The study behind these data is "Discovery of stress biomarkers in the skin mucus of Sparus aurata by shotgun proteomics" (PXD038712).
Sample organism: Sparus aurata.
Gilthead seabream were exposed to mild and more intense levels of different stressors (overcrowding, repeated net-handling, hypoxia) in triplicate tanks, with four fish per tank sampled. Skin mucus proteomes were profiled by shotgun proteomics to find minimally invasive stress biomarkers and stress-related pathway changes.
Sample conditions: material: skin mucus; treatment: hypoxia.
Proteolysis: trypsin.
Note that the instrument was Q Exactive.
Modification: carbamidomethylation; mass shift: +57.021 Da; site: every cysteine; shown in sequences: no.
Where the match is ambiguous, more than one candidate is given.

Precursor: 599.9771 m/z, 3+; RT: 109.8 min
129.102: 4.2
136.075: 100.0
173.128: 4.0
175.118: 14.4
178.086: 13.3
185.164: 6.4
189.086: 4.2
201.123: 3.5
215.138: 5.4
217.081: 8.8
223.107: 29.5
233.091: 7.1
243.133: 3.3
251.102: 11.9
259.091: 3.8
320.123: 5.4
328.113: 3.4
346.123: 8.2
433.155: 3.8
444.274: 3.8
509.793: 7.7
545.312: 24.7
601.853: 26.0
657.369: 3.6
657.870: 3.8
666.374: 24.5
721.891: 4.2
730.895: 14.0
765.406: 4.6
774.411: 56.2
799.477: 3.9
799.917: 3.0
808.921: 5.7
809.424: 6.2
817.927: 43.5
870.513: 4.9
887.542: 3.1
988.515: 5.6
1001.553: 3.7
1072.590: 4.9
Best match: YSSEEIAMATVTALRR, probability 99%
Modified residues: none
Calculated mass: 1796.9091 Da
Share of listed intensity explained: 93%
Residues the ladder does not order: A9-R15
Ion assignments:
175.12,y_1
887.54,y_8
444.27,y_8^2
509.79,y_9^2
545.31,y_10^2
601.85,y_11^2
666.37,y_12^2
730.90,y_13^2
774.41,y_14^2
817.93,y_15^2
251.10,b_2
799.48,y_7-NH3
870.51,y_8-NH3
1001.55,y_9-NH3
1072.59,y_10-NH3
657.37,y_12-H2O^2
721.89,y_13-H2O^2
765.41,y_14-H2O^2
808.92,y_15-H2O^2
233.09,b_2-H2O
320.12,b_3-H2O
223.11,a_2
173.13,int. TV-CO
189.09,int. SE-CO
201.12,int. TV
215.14,int. EI-CO
217.08,int. SE
243.13,int. EI
259.09,int. EE
328.11,int. SEE-H2O
346.12,int. SEE
433.16,int. SSEE
136.08,imm. Y
657.87,y_12-H2O^2 iso1
809.42,y_15-H2O^2 iso1